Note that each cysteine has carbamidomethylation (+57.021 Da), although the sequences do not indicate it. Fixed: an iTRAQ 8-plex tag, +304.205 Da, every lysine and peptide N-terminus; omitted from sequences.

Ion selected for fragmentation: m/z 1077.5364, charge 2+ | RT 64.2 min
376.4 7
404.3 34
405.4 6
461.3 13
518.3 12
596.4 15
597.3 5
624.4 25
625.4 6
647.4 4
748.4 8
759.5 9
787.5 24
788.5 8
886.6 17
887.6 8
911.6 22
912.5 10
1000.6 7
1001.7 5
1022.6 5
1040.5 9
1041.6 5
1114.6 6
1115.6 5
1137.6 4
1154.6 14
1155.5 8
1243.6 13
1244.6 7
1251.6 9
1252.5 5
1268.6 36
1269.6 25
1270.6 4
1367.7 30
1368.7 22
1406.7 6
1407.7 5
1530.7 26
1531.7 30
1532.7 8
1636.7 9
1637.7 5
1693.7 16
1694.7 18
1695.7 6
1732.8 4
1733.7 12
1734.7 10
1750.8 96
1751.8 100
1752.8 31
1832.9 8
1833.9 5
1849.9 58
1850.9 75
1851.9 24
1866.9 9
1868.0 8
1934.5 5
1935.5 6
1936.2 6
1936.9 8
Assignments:
m/z 1751.8: y14 M+1
m/z 1750.8: y14
m/z 1850.9: b13-NH3 M+1
m/z 1849.9: b13-NH3
m/z 1268.6: y10
m/z 404.3: b1
m/z 1531.7: y12 M+1
m/z 1367.7: y11
m/z 1530.7: y12
m/z 1269.6: y10 M+1
m/z 624.4: b3
m/z 787.5: b4
m/z 911.6: y7
m/z 1368.7: y11 M+1
m/z 1694.7: y13 M+1
m/z 886.6: b5
m/z 1693.7: y13
m/z 596.4: a3
m/z 1154.6: y9
m/z 461.3: b2
m/z 1243.6: b8
m/z 1733.7: y14-NH3
m/z 518.3: y4
m/z 912.5: y7 M+1
m/z 1734.7: y14-NH3 M+1
m/z 759.5: a4
m/z 1636.7: b11
m/z 1040.5: y8
m/z 1866.9: b13
m/z 1251.6: y10-NH3
m/z 788.5: b4 M+1
m/z 748.4: y6
m/z 1868.0: b13 M+1
m/z 887.6: b5 M+1
m/z 1155.5: y9 M+1
m/z 1244.6: b8 M+1
m/z 1000.6: b6
m/z 376.4: a1
m/z 1406.7: b9
m/z 625.4: b3 M+1
m/z 1114.6: b7
m/z 405.4: b1 M+1
m/z 1407.7: b9 M+1
m/z 1637.7: b11 M+1
m/z 1041.6: y8 M+1
m/z 1022.6: y8-H2O
m/z 1115.6: b7 M+1
m/z 1001.7: b6 M+1
m/z 1252.5: y10-NH3 M+1
m/z 1732.8: y14-H2O
m/z 1137.6: y9-NH3
m/z 647.4: y5
Suggested sequence: VGYYVNNEYTETELR
Posterior probability: 0.99
Modifications: only the fixed ones | Chemical formula: C89[13C]7H144N23[15N]O32 | Error: -0.1 ppm | Share of listed intensity explained: 89% | Cleavages seen: 12 of 14 | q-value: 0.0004 | Observed mass: 2153.058 Da | Residues whose order the peaks leave open: T12-E13, L14-R15

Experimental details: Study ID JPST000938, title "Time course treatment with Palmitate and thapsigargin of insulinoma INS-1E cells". This one is from Rattus rattus. Conditions of this sample: material: INS-1E insulinoma cells; strain: INS-1E. Proteolytic enzyme: trypsin. Instrument and fragmentation method: LTQ Orbitrap Velos, CID. MS2 resolution: low (0.5 m/z tolerance).